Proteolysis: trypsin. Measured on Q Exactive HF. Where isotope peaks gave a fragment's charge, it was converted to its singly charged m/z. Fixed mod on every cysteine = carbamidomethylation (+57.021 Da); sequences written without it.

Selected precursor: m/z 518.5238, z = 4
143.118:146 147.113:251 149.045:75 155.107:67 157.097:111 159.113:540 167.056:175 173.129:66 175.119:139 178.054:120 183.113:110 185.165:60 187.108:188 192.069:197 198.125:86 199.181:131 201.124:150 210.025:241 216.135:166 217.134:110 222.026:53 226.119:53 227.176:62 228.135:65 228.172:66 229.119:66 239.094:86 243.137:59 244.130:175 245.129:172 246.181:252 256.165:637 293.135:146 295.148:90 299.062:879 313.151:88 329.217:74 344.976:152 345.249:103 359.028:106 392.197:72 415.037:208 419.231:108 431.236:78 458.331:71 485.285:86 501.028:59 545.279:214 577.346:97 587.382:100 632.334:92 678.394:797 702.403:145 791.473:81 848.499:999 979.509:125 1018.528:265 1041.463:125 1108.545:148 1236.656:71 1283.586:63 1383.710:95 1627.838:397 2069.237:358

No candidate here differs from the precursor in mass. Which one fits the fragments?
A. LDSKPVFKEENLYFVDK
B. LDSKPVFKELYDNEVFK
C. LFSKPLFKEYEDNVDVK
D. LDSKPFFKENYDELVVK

Candidate D.

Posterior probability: 99%
Peak identities:
mz,ion
147.113,y1
246.181,y2
345.249,y3
173.129,y3++
458.331,y4
587.382,y5
702.403,y6
979.509,y8
1108.545,y9
1236.656,y10
1383.710,y11
1627.838,y13
229.119,b2
228.172,y2-H2O
201.124,a2